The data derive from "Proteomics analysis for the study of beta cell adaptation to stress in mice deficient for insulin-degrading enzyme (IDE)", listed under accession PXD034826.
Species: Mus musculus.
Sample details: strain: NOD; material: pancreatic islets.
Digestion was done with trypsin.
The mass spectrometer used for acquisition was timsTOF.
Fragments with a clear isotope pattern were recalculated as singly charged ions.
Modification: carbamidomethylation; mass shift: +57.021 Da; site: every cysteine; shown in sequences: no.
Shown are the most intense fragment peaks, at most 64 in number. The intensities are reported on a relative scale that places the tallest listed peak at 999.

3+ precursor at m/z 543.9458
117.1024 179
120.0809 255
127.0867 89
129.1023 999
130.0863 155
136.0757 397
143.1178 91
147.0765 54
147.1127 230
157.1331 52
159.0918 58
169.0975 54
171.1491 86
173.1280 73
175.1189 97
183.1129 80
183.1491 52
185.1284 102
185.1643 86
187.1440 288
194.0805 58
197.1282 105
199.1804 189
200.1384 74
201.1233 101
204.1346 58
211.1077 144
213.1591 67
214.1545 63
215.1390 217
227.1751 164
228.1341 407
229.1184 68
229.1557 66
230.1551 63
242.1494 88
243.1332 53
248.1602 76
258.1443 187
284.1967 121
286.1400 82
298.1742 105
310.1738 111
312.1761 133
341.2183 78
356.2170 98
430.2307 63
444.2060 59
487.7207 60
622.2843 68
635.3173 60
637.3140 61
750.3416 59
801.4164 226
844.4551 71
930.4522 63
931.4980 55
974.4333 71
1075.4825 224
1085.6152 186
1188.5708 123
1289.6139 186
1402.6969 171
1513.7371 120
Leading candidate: VQITLTSHDCGGLTK (confident, 99%)
Modified residues: only the fixed ones
Bonds covered: 10 of 14
Order not shown by the fragments: V1-Q2, C10-L13
Peak identities:
  129.10 y1-H2O
  130.09 y1-NH3
  147.11 y1
  200.14 a2
  201.12 y4-NH3++
  211.11 b2-NH3
  228.13 b2
  248.16 y2
  341.22 b3
  444.21 y8++
  487.72 y9++
  635.32 y6
  750.34 y7
  974.43 y9
  1075.48 y10
  1188.57 y11
  1289.61 y12
  1402.70 y13
  1513.74 y14-NH3